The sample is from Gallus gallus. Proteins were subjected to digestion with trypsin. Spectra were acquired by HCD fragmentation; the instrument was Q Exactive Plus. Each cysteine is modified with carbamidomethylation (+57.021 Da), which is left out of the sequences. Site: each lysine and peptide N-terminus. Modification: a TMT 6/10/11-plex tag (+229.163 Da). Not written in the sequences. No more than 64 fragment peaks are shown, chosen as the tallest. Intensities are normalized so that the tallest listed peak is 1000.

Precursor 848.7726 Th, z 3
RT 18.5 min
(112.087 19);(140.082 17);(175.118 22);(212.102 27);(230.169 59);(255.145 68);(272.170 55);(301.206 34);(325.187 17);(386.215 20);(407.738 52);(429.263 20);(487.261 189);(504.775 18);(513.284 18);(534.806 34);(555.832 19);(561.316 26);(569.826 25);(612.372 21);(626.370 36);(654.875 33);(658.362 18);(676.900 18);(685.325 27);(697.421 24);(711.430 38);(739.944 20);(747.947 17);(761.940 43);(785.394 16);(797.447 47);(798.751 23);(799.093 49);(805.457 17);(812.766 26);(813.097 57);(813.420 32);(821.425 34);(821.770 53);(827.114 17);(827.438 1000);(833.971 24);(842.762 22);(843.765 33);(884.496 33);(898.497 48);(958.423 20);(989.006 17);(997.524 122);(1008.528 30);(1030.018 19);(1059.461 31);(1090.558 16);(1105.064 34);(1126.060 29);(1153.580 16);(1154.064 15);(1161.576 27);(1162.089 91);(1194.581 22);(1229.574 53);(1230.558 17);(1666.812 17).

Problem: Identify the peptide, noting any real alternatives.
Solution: AQTQRPNLIGLTSGEM(+15.99)DTNPR
Certainty: 99%

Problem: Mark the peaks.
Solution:
ion	m/z
y_1	175.118
y_2	272.170
y_3	386.215
y_4	487.261
b_1	301.206
b_2	429.263
b_4	658.362
b_5^2	407.738
b_7^2	513.284
b_8^2	569.826
b_9^2	626.370
b_10^2	654.875
b_11^2	711.430
b_12^2	761.940
b_13^2	805.457
b_14^2	833.971
b_15^2	898.497
y_2-17	255.145
y_6-64	685.325
y_9-64	958.423
y_10-64	1059.461
y_12-64	1229.574
b_5-17	797.447
b_7-17	1008.528
b_7-17^2	504.775
b_8-17^2	561.316
parent-64^3	827.438
parent-18^3	842.762
PNL internal	325.187
imm(R-17)	112.087
intact tag	230.169

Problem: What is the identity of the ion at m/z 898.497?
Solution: m/z 898.497 corresponds to b_15^2, i.e. the first 15 residues (AQTQRPNLIGLTSGE), charge 2+.